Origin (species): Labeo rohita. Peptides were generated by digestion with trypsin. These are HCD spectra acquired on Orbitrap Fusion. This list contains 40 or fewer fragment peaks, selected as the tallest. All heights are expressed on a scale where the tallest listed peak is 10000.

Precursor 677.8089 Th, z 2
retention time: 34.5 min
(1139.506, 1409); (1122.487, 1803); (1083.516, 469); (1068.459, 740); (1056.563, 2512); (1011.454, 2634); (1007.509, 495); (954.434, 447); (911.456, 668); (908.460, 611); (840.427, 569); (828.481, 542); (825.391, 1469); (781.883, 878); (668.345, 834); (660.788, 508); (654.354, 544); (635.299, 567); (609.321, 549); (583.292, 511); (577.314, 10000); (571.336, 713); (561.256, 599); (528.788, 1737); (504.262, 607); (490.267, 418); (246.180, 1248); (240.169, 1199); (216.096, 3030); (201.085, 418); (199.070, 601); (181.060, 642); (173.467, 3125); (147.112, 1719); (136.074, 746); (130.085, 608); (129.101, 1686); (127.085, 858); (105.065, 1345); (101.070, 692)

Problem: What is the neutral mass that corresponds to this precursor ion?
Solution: 1353.603 Da, i.e. (m/z − 1.00728) × 2.

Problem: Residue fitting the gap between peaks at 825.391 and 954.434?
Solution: The residue mass of glutamate (E) is 129.043, which matches the gap of 129.043.

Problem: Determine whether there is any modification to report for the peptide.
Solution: Negative.

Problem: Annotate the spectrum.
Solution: 101.070 = immonium Q; 129.101 = y1-18; 130.085 = y1-17; 147.112 = y1; 199.070 = b2-17; 216.096 = b2; 246.180 = y2; 561.256 = y10-18^2; 609.321 = y5; 825.391 = y7; 954.434 = y8; 1011.454 = y9; 1122.487 = y10-17; 1139.506 = y10

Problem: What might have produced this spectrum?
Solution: SQQGESESFEVK
Probability: 0.99

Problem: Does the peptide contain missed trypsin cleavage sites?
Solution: None.

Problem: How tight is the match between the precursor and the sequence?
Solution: The computed m/z is 677.8097; the error is therefore -1.2 ppm.

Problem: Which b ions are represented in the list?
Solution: b2.